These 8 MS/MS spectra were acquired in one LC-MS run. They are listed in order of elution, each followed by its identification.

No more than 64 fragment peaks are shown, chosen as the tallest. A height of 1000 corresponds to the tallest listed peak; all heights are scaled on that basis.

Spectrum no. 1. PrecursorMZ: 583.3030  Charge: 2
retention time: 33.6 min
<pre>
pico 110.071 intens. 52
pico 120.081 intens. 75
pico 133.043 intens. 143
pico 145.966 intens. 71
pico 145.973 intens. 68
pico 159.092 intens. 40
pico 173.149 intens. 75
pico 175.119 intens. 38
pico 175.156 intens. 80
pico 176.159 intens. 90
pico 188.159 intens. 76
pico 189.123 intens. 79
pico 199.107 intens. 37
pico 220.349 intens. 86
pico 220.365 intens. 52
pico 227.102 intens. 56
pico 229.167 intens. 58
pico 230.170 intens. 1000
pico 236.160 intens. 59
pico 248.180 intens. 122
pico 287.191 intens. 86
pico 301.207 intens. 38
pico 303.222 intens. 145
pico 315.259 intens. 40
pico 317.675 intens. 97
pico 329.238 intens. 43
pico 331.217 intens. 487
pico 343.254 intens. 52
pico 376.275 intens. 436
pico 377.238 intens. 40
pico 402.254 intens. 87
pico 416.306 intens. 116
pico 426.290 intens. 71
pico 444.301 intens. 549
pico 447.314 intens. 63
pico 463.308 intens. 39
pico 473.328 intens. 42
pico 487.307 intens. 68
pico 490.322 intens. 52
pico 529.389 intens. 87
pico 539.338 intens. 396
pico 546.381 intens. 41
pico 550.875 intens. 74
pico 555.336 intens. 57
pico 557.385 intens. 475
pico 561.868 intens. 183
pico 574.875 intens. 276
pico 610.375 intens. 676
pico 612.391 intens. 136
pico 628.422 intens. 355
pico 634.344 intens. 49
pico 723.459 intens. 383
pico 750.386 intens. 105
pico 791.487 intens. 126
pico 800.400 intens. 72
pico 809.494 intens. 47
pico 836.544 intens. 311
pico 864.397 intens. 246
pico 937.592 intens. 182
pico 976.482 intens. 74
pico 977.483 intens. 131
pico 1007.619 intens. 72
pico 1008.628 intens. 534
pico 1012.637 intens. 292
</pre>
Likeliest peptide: (+229.16)-VSAM(+15.99)DDLIG - probable, 90%
What each peak is: 189.123 y2; 230.170 whole tag; 329.238 b1; 487.307 b3; 634.344 b4; 800.400 b6-CH4SO; 864.397 b6; 977.483 b7

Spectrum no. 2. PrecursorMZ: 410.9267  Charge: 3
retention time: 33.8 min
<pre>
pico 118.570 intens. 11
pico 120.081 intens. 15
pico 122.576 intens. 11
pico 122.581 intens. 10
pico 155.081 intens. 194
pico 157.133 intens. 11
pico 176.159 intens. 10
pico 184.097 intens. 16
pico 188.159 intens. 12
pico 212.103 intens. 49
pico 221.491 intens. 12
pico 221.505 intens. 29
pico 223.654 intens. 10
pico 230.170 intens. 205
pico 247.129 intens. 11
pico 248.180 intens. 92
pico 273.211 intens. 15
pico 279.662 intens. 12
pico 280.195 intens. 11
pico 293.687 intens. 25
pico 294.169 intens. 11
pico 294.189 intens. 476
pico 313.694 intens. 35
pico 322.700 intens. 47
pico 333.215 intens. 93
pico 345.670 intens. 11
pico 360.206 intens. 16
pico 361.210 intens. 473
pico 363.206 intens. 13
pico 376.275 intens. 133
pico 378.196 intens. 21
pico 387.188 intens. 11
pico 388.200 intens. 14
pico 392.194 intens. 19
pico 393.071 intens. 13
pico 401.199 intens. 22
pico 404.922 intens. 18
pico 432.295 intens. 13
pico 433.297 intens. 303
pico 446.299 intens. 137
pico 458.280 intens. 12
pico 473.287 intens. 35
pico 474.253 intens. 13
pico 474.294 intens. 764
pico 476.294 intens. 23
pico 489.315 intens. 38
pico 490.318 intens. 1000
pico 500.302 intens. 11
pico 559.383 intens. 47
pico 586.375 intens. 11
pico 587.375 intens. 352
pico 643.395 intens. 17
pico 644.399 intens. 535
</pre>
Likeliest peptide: (+229.16)-MIIGPGGK(+229.16) - confident, 99%
What each peak is: 155.081 internal GP; 212.103 internal GPG; 230.170 whole tag; 294.189 y4 2+; 322.700 y5 2+; 333.215 a1; 361.210 b1; 376.275 y1; 404.922 precursor-H2O 3+; 433.297 y2; 446.299 a2; 473.287 y3-NH3; 474.294 b2; 490.318 y3; 559.383 a3; 587.375 b3; 644.399 b4

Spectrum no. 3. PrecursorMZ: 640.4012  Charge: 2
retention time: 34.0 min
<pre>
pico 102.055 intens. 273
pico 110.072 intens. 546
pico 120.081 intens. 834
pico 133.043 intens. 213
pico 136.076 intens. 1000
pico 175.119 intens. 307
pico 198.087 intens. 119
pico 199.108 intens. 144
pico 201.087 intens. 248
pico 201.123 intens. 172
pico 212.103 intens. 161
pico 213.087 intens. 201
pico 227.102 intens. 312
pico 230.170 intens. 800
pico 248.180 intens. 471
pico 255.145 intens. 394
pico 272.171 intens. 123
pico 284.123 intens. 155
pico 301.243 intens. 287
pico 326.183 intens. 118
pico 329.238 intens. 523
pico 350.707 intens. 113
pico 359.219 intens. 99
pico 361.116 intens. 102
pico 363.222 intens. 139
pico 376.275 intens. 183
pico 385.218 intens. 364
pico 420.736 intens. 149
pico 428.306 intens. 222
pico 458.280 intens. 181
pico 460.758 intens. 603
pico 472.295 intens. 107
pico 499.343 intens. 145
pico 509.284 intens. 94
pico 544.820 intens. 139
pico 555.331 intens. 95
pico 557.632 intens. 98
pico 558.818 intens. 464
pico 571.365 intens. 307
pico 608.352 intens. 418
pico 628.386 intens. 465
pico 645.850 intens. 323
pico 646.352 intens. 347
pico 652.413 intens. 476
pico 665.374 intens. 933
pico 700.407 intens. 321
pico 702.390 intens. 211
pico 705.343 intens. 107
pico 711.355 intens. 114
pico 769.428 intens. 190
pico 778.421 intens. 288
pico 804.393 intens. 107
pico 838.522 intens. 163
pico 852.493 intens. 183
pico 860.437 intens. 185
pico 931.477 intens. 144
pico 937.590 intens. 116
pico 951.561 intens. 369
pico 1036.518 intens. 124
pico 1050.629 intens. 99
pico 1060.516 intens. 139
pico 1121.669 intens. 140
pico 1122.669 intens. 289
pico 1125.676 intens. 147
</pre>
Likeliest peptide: (+229.16)-VVAEPLVAPR - confident, 99%
What each peak is: 102.055 immonium E; 175.119 y1; 230.170 whole tag; 255.145 y2-NH3; 272.171 y2; 301.243 a1; 326.183 y3-NH3; 329.238 b1; 428.306 b2; 499.343 b3; 628.386 b4; 652.413 y6; 838.522 b6; 852.493 y8; 937.590 b7; 951.561 y9

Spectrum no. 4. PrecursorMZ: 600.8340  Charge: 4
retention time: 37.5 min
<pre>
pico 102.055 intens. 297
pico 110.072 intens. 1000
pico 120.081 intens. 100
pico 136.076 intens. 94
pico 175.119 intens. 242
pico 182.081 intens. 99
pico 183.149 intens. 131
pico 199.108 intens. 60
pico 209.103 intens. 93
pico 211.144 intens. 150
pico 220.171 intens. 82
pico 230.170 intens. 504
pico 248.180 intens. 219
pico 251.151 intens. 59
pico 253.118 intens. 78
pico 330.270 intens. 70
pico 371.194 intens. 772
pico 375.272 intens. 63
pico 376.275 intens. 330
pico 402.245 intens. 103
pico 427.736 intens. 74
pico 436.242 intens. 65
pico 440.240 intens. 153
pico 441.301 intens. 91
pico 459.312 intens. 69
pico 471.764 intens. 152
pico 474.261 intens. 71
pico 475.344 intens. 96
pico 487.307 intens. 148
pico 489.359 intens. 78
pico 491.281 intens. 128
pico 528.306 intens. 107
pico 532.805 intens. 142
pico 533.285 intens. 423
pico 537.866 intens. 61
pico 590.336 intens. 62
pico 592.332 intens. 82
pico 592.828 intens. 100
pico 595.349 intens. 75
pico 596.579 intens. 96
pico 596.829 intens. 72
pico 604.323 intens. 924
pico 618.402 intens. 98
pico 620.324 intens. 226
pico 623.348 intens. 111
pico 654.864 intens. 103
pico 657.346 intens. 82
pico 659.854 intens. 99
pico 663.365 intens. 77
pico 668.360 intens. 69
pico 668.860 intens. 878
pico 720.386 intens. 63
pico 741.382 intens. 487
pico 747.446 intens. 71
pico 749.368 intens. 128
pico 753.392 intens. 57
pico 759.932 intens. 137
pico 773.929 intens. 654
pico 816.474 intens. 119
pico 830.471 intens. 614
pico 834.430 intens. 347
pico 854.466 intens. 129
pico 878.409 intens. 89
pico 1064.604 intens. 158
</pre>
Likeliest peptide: (+229.16)-FNEEETK(+229.16)PLLHAMQVR - confident, 99%
What each peak is: 102.055 immonium E; 110.072 immonium H; 120.081 immonium F; 175.119 y1; 183.149 internal PL-CO; 209.103 internal HA; 211.144 internal PL; 230.170 whole tag; 251.151 internal LH; 371.194 y6 2+; 402.245 y3; 427.736 y7 2+; 441.301 internal TK(+229.16)-H2O; 459.312 internal TK(+229.16); 491.281 b2; 532.805 y9 2+; 533.285 y4; 592.332 a3; 596.579 precursor-NH3 4+; 596.829 precursor-NH3 4+ isotope; 604.323 y5; 620.324 b3; 623.348 b12 3+; 659.854 b7-H2O 2+; 663.365 internal PLLHAM; 668.860 b7 2+; 741.382 y6; 749.368 b4; 773.929 b9 2+; 830.471 b10 2+; 854.466 y7; 878.409 b5; 1064.604 y9

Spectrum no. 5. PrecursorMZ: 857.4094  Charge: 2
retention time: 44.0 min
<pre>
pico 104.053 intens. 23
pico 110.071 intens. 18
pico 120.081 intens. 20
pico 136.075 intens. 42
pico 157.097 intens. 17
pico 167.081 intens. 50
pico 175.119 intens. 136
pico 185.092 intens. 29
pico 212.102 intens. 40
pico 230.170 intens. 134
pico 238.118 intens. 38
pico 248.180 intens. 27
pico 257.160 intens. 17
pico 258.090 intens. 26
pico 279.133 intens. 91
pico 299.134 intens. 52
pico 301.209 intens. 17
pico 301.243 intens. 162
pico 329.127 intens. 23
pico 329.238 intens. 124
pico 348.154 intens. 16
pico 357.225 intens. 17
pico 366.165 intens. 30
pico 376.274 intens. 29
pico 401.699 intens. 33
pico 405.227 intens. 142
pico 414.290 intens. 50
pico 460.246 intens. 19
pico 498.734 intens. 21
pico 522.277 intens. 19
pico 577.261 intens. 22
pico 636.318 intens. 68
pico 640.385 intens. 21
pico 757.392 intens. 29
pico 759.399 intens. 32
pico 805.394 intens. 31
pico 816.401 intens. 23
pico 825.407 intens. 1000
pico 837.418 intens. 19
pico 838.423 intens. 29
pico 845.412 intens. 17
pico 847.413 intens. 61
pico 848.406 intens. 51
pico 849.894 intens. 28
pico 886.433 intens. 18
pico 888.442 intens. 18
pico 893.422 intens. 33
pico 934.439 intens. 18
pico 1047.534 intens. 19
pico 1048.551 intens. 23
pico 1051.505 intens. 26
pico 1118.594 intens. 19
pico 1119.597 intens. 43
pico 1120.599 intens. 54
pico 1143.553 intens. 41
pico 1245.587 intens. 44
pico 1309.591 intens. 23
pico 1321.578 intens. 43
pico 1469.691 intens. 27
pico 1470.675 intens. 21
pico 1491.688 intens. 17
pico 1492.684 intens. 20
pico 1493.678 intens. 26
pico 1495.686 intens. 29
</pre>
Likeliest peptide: (+229.16)-VMTEDEIM(+15.99)DMVR - confident, 98%
What each peak is: 104.053 immonium M; 175.119 y1; 230.170 whole tag; 257.160 y2-NH3; 301.243 a1; 329.238 b1; 405.227 y3; 805.394 b5; 825.407 precursor-CH4SO 2+; 845.412 y7-CH4SO; 848.406 precursor-H2O 2+; 934.439 b6; 1245.587 b9-CH4SO; 1309.591 b9; 1321.578 y11-CH4SO
Probable second peptide in the scan: (+229.16)-YENPNPSAPSSFYEGIEGLDR, charge 3, m/z 857.75; its peaks: 522.277 b2; 636.318 b3; 759.399 y7; 847.413 b5; 888.442 y8; 1051.505 y9; 1469.691 y13

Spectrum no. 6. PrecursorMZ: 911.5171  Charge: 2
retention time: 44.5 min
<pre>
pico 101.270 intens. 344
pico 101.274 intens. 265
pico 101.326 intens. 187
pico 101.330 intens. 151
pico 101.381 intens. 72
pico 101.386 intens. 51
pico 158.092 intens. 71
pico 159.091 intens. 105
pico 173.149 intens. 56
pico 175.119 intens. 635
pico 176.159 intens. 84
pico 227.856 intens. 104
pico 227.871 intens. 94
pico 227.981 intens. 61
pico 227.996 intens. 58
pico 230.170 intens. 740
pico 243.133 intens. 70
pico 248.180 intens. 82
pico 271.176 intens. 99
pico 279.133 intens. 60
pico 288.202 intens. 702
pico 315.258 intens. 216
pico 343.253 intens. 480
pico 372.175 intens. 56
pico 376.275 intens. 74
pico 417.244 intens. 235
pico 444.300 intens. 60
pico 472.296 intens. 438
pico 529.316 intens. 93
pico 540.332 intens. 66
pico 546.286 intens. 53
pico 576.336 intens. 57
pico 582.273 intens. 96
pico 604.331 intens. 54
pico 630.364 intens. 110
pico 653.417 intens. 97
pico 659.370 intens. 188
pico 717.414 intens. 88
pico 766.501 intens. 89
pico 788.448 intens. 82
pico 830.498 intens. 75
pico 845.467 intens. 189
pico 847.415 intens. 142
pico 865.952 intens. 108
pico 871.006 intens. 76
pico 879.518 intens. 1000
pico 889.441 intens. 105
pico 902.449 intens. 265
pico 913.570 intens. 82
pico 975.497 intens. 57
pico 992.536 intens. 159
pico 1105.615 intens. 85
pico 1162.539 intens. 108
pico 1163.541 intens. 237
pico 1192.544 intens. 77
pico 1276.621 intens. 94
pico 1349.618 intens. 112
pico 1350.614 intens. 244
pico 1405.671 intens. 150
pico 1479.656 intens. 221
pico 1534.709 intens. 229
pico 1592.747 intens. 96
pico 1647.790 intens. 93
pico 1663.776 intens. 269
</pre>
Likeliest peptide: (+229.16)-M(+15.99)NILIFGPNGSGK(+229.16) - probable, 90%
What each peak is: 230.170 whole tag; 376.275 y1; 540.332 b3-CH4SO; 576.336 a3; 604.331 b3; 653.417 b4-CH4SO; 717.414 b4; 766.501 b5-CH4SO; 788.448 y6; 830.498 b5; 845.467 y7; 879.518 precursor-CH4SO 2+; 913.570 b6-CH4SO; 992.536 y8; 1105.615 y9
Probable second peptide in the scan: (+229.16)-LEGTGC(+57.02)WELEELR, charge 2, m/z 910.96; its peaks: 175.119 y1; 288.202 y2; 417.244 y3; 472.296 b2; 529.316 b3; 546.286 y4; 630.364 b4; 659.370 y5; 847.415 b6; 1162.539 b8; 1349.618 y11

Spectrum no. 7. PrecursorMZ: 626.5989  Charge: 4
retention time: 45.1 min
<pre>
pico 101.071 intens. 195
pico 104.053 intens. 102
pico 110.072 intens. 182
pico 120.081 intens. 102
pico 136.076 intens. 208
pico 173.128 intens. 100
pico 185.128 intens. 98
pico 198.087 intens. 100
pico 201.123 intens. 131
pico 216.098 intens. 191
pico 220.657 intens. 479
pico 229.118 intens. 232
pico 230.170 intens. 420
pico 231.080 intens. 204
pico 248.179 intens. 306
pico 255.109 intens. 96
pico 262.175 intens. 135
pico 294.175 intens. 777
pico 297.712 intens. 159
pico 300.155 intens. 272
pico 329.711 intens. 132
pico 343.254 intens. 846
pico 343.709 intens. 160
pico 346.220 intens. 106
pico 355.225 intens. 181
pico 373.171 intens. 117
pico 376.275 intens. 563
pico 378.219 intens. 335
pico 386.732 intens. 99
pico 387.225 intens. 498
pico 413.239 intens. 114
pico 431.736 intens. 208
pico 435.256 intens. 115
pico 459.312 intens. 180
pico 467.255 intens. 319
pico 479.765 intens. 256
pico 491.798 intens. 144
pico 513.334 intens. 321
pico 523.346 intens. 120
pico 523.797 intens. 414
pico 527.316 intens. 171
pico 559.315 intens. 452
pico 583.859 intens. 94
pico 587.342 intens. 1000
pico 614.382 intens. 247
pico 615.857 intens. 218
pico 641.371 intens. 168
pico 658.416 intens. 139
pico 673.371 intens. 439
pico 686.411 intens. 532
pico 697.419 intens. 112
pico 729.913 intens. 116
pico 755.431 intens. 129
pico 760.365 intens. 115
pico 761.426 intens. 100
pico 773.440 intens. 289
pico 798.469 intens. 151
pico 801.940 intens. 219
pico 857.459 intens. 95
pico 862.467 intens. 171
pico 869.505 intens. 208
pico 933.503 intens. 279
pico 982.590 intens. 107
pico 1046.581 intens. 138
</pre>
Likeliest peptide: (+229.16)-IPM(+15.99)VSQGSIDLAIATM(+15.99)THK(+229.16) - confident, 99%
What each peak is: 101.071 immonium Q; 104.053 immonium M; 110.072 immonium H; 173.128 internal SI-CO; 185.128 internal LA; 198.087 internal SQ-H2O; 201.123 internal SI; 216.098 internal SQ; 229.118 internal ID; 230.170 whole tag; 300.155 internal DLA; 343.254 b1; 373.171 internal GSID; 376.275 y1; 413.239 internal IDLA; 431.736 y5 2+; 435.256 y6-CH4SO 2+; 467.255 y6 2+; 491.798 y7-CH4SO 2+; 513.334 y2; 523.346 b3-CH4SO; 523.797 y7 2+; 527.316 y8-CH4SO 2+; 559.315 y8 2+; 583.859 y9-CH4SO 2+; 587.342 b3; 614.382 y3; 615.857 y9 2+; 641.371 y10-CH4SO 2+; 658.416 a4; 673.371 y10 2+; 686.411 b4; 697.419 y4-CH4SO; 729.913 y11 2+; 755.431 b5-H2O; 773.440 b5; 798.469 y5-CH4SO; 801.940 y13 2+; 857.459 y14-NH3 2+; 862.467 y5; 869.505 y6-CH4SO; 933.503 y6; 982.590 y7-CH4SO; 1046.581 y7

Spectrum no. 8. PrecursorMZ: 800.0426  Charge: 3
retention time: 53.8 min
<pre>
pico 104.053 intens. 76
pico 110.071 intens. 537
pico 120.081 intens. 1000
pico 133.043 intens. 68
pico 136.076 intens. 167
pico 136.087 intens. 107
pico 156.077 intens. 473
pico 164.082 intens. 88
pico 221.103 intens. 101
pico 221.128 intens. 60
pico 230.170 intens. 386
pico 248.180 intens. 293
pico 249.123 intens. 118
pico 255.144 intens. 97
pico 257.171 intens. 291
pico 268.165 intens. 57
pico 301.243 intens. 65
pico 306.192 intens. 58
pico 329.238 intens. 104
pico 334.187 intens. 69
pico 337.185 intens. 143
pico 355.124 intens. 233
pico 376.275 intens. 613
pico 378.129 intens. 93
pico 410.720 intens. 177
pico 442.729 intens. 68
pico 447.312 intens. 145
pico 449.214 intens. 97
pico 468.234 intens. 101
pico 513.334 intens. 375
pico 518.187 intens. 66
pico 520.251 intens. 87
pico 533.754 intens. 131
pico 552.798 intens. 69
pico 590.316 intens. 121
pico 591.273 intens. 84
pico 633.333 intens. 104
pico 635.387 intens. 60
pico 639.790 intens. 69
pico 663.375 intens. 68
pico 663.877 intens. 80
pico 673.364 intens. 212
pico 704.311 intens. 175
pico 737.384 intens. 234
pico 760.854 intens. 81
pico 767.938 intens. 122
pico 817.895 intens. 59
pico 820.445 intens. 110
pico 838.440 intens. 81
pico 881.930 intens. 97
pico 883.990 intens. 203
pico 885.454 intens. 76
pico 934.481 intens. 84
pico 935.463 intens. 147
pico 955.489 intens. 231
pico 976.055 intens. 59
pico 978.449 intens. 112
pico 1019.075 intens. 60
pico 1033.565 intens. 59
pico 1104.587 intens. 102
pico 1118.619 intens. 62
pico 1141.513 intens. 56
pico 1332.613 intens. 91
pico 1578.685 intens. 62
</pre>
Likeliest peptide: (+229.16)-VTC(+57.02)FFAFDDMDFC(+57.02)HK(+229.16) - confident, 99%
What each peak is: 104.053 immonium M; 110.071 immonium H; 120.081 immonium F; 133.043 immonium C(cam); 230.170 whole tag; 257.171 y2 2+; 301.243 a1; 329.238 b1; 337.185 y3 2+; 376.275 y1; 378.129 internal FDD; 410.720 y4 2+; 468.234 y5 2+; 513.334 y2; 533.754 y6 2+; 590.316 b3; 591.273 y7 2+; 673.364 y3; 737.384 b4; 935.463 y5; 955.489 b6; 1332.613 b9; 1578.685 b11

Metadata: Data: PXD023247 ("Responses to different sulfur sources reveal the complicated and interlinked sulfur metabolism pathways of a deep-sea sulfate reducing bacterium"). Species: Oceanidesulfovibrio marinus. Proteolysis was carried out with trypsin. Acquisition: HCD on Q Exactive Plus.